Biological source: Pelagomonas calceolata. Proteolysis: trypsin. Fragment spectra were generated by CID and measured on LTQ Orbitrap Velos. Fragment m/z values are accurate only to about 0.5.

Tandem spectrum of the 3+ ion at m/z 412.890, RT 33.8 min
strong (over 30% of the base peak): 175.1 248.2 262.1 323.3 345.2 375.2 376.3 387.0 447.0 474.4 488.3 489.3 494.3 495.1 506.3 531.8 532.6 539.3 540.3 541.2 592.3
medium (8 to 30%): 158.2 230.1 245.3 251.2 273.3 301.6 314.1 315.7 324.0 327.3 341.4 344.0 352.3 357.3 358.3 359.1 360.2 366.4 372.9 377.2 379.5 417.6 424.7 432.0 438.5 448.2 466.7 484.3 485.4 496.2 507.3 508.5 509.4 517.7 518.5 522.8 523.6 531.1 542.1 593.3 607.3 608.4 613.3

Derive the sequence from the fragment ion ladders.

For precursor m/z 412.890 and charge 3+: neutral mass 1235.648 Da.

With water plus a proton (19.018) as the starting point, the y ladder from the C-terminus reads:
y1 175.1: +156.1 = R
y2 262.1: +87.0 = S
y3 375.2: +113.1 = L/I
y4 506.3: +131.1 = M
y5 607.3: +101.0 = T
Step from the last y ion to MH+: 629.4 = an open gap

These steps get as far as [gap 629.4]TMLSR, leaving the gaps open. Any L could be I.

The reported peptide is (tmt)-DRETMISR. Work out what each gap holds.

(tmt)-DRE weighs 629.334, for the gap of 629.4.
The whole peptide comes to 1235.650 Da, against 1235.648 measured.

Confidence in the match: 99%
Annotation:
  175.1 y1+
  251.2 b2++
  262.1 y2+
  315.7 b3++
  345.2 b1+
  366.4 b4++
  375.2 y3+
  432.0 b5++
  447.0 y7++
  484.3 b2-NH3+
  488.3 b6++
  506.3 y4+
  507.3 y4+ M+1
  531.8 b7++
  607.3 y5+
  608.4 y5+ M+1
  613.3 b3-NH3+